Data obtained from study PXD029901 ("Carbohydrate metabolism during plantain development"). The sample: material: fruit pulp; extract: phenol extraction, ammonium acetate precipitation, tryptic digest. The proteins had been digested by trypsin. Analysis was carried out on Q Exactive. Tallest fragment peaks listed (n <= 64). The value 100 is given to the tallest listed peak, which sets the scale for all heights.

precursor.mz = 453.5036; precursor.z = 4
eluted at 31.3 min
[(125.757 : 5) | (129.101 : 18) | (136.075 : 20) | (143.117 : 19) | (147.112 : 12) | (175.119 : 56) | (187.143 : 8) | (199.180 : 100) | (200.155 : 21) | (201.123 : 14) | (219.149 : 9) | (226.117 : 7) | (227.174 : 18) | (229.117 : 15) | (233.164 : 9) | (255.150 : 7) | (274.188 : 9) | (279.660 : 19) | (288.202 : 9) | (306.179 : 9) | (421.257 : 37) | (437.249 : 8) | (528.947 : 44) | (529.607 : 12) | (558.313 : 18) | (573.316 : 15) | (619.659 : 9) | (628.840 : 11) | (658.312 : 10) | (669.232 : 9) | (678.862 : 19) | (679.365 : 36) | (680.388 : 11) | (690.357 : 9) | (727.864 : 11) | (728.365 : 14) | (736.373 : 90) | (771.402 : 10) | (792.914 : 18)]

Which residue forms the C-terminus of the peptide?
That is arginine (R).

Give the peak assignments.
- 175.119: y(1) +R
- 274.188: y(2) +V
- 421.257: y(3) +F
- 558.313: y(4) +H
- 279.660: y(4)²⁺
- 678.862: y(11)²⁺
- 736.373: y(12)²⁺ +D
- 792.914: y(13)²⁺ +L
- 528.947: y(13)³⁺
- 227.174: b(2) +LI
- 727.864: y(12)-NH3²⁺
- 199.180: a(2)
- 201.123: internal LD-CO
- 229.117: internal LD
- 728.365: y(12)-NH3²⁺+i

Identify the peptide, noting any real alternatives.
LILDTIRGDQQHFVR
Probability correct: 99%

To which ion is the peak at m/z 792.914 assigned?
The peak at m/z 792.914 belongs to y(13)²⁺, i.e. the last 13 residues (LDTIRGDQQHFVR), charge 2+.

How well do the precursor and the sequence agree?
The error is +0.2 ppm, given a calculated m/z of 453.5035.

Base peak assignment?
m/z 199.180: a(2), the first 2 residues (LI), charge 1+, minus CO.